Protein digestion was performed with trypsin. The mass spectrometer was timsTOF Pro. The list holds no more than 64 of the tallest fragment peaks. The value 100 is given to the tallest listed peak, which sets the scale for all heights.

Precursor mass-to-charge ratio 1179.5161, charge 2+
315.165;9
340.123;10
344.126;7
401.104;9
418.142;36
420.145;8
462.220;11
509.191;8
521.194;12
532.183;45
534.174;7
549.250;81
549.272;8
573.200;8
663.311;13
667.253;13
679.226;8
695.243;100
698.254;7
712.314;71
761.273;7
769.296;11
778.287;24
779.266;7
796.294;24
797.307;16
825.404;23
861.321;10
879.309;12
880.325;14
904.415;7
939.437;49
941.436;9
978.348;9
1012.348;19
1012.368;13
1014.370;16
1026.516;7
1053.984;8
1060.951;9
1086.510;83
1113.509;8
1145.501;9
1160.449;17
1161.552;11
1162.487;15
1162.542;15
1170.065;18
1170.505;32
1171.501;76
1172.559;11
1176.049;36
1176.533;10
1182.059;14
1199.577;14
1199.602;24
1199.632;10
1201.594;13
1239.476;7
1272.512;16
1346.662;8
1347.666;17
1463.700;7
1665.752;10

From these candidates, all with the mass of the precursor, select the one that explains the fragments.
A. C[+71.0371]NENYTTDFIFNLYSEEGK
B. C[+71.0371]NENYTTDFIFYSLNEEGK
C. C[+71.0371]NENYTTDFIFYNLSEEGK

Choice A, C[+71.0371]NENYTTDFIFNLYSEEGK. Count the b and y ions that match: 14 for A, 11 for B and 12 for C.

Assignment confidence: confident, 99%
Fragment matches: 462.220 -> y4; 549.250 -> y5; 712.314 -> y6; 825.404 -> y7; 939.437 -> y8; 1086.510 -> y9; 1199.602 -> y10; 1346.662 -> y11; 418.142 -> b3; 532.183 -> b4; 695.243 -> b5; 796.294 -> b6; 1012.368 -> b8; 1272.512 -> b10; 315.165 -> y3-H2O; 778.287 -> b6-H2O; 779.266 -> b6-NH3; 880.325 -> b7-NH3; 667.253 -> a5; 1170.505 -> precursor-H2O^2; 509.191 -> YSEE internal